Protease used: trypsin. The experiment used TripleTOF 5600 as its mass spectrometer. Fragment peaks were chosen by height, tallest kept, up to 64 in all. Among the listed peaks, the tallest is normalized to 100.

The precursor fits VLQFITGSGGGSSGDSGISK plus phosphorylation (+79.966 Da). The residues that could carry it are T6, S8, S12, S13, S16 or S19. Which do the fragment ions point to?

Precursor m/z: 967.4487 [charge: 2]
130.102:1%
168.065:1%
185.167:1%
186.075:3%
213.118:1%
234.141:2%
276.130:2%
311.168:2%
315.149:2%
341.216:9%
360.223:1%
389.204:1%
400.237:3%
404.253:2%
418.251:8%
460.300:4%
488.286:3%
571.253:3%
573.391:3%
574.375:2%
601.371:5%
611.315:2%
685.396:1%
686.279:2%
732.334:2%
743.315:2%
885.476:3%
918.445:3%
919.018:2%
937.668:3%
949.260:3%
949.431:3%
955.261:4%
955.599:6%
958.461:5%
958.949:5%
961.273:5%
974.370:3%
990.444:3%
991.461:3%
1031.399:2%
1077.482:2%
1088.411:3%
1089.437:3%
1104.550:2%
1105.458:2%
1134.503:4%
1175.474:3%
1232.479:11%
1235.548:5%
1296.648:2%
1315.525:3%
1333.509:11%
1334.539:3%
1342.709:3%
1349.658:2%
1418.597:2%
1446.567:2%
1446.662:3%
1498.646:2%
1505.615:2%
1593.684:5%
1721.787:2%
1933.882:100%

Answer: S16 (VLQFITGSGGGSSGDS(+79.97)GISK). The ions y5 at 571.253 and y6 at 686.279 fit S16 and not S13. y2 at 234.141 and y4 at 404.253: consistent with S16, not with S19. The assignment to S16 agrees with y5 at 571.253, y6 at 686.279 and b12 at 1104.550, while the assignment to S12 does not.

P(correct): 85%
Runners-up: VLQFITGSGGGSSGDSGIS(+79.97)K, probability 5%
Peak labels for the first candidate: {"234.141": "y2", "404.253": "y4", "571.253": "y5", "686.279": "y6", "974.370": "y10", "1031.399": "y11", "1088.411": "y12", "1175.474": "y13", "1232.479": "y14", "1333.509": "y15", "1593.684": "y17", "341.216": "b3", "488.286": "b4", "601.371": "b5", "1104.550": "b12", "990.444": "y12-98", "1077.482": "y13-98", "1134.503": "y14-98", "1235.548": "y15-98", "1315.525": "y15-18", "685.396": "b6-17", "885.476": "b9-18", "185.167": "a2", "918.445": "prec-98^2+", "958.461": "prec-18^2+", "958.949": "prec-17^2+", "1933.882": "prec"}